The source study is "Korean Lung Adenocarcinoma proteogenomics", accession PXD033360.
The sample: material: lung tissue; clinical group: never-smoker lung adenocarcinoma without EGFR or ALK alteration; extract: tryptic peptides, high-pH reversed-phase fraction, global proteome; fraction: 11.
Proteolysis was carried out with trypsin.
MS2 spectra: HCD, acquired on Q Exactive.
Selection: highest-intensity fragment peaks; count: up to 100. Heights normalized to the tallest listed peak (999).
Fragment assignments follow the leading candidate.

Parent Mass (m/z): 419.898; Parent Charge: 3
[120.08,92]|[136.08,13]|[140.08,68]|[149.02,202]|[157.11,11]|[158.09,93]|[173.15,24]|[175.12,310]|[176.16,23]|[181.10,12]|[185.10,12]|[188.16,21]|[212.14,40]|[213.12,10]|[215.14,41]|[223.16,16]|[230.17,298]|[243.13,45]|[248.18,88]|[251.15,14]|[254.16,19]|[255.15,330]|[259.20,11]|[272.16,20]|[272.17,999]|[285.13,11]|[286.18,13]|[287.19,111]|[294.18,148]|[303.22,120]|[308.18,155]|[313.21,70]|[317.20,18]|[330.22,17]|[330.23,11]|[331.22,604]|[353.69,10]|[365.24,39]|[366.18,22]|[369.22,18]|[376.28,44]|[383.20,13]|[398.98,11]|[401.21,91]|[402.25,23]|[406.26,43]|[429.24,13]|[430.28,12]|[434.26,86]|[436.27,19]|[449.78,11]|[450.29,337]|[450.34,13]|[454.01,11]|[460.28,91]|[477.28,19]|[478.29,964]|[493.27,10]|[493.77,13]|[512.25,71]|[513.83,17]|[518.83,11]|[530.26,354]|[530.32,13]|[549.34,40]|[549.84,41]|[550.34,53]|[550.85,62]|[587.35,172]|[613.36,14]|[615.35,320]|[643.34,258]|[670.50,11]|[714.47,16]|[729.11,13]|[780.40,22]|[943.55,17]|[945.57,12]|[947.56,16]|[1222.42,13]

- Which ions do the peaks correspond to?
  175.12 → y1 +R
272.17 → y2 +P
401.21 → y3 +E
530.26 → y4 +E
643.34 → y5 +I
780.40 → y6 +H
331.22 → b1 +[+229.1629]-T
478.29 → b2 +F
615.35 → b3 +H
308.18 → b3++
429.24 → b5++ +IE
157.11 → y1-H2O
158.09 → y1-NH3
254.16 → y2-H2O
255.15 → y2-NH3
383.20 → y3-H2O
512.25 → y4-H2O
460.28 → b2-H2O
303.22 → a1
450.29 → a2
587.35 → a3
215.14 → internal IE-CO
223.16 → internal HI-CO
243.13 → internal IE
251.15 → internal HI
285.13 → internal FH
120.08 → imm(F)
230.17 → tag ion

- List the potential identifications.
  * [+229.1629]-TFHIEEPR (prob. 99%)